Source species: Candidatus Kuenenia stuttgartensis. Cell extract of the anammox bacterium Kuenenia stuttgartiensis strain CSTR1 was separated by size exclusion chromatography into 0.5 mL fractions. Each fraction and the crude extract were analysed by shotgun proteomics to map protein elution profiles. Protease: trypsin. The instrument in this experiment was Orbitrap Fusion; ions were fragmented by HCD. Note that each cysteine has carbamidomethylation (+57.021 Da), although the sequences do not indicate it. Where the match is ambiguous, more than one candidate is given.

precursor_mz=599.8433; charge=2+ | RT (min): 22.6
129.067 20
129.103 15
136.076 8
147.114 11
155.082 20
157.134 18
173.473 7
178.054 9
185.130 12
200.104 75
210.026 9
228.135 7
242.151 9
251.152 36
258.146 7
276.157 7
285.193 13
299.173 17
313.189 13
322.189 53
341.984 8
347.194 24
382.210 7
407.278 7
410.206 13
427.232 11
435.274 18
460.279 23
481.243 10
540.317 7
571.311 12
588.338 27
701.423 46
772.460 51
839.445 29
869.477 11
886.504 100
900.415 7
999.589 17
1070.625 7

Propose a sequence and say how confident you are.
1. GAALNAIQIAEK (0.99)

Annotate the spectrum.
129.067 is b2, 129.103 is y1-H2O, 147.114 is y1, 157.134 is int AL-CO, 185.130 is int AL, 200.104 is b3, 228.135 is int LN, 242.151 is int IQ, 258.146 is y2-H2O, 276.157 is y2, 285.193 is a4, 299.173 is int ALN, 313.189 is b4, 347.194 is y3, 410.206 is b5-NH3, 427.232 is b5, 460.279 is y4, 481.243 is b6-NH3, 571.311 is y5-NH3, 588.338 is y5, 701.423 is y6, 772.460 is y7, 869.477 is y8-NH3, 886.504 is y8, 999.589 is y9, 1070.625 is y10